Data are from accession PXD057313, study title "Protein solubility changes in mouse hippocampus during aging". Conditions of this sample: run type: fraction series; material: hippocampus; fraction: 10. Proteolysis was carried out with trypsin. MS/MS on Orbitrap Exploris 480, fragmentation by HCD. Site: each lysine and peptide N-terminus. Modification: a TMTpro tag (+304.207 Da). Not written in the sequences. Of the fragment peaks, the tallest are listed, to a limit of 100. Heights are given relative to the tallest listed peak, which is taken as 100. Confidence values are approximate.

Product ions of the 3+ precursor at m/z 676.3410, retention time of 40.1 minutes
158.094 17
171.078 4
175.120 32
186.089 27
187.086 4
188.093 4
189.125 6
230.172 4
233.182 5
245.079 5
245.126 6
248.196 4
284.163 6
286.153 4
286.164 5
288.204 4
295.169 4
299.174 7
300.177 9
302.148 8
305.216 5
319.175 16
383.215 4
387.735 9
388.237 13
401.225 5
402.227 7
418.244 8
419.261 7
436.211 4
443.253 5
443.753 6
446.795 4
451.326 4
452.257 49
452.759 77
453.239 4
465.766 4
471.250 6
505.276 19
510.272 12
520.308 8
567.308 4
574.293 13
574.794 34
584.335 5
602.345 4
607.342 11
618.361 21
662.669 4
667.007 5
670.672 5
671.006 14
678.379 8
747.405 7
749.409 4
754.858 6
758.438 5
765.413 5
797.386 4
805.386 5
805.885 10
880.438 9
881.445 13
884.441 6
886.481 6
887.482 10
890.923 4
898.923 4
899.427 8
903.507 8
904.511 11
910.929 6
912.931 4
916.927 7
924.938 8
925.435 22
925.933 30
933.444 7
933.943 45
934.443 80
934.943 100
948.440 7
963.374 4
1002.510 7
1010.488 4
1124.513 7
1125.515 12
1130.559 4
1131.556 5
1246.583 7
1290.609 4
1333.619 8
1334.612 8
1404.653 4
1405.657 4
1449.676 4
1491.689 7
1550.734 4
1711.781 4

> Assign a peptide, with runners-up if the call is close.
NTSASDEDERLSVGSR [almost certain, 99%]

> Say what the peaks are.
158.09 (y1-NH3), 175.12 (y1), 245.13 (y2-NH3), 302.15 (y3-NH3), 305.22 (tag ion), 319.18 (y3), 387.74 (y7²⁺), 418.24 (y4), 419.26 (b1), 443.25 (y8-H2O²⁺), 452.26 (y8²⁺), 505.28 (y5), 520.31 (b2), 574.29 (y10²⁺), 607.34 (b3), 618.36 (y6), 670.67 (precursor-NH3³⁺), 678.38 (b4), 747.41 (b5-H2O), 765.41 (b5), 805.39 (b12²⁺), 805.89 (b12²⁺ M+1), 880.44 (b6), 886.48 (y8-NH3), 903.51 (y8), 1124.51 (b8), 1130.56 (y10-NH3), 1131.56 (y10-NH3 M+1)

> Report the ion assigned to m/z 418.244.
Peak at m/z 418.244, assigned y4: the last 4 residues (VGSR), charge 1+.

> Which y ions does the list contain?
y1, y3, y4, y5, y6, y7, y8 and y10.

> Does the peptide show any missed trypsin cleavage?
Yes, 1: after R10.